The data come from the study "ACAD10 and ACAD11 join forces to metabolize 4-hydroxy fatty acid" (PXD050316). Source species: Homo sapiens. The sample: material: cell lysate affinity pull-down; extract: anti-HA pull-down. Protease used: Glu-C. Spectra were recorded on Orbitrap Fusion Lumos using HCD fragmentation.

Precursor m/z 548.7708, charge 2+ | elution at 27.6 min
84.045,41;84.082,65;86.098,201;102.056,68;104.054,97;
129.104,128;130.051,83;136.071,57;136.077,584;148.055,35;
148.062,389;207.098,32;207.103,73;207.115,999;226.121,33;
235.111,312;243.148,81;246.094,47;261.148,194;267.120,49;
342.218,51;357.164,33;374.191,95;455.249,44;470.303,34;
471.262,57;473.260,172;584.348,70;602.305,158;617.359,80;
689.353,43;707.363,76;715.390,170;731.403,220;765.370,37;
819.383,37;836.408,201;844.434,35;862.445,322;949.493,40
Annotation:
ion	m/z
y(1)	148.062
y(2)	261.148
y(5)	617.359
y(6)	731.403
y(7)	862.445
b(2)	235.111
b(6)	707.363
b(7)	836.408
b(8)	949.493
y(1)-H2O	130.051
y(7)-H2O	844.434
b(6)-H2O	689.353
b(7)-NH3	819.383
a(2)	207.115
int NK	243.148
int MN	246.094
int NKV	342.218
int MNK	374.191
int KVEL	470.303
int NKVE	471.262
int MNKV	473.260
Imm-E-H2O	84.045
Imm-K-NH3	84.082
Imm-L/I	86.098
Imm-E	102.056
Imm-M	104.054
Imm-Y	136.077
Proposed peptide: AYMNKVELE
Conf.: almost certain, 99%
Theoretical neutral mass: 1095.5270 Da | Cleavages seen: 6 of 8 | Residues the ladder does not order: A1-Y2, K5-V6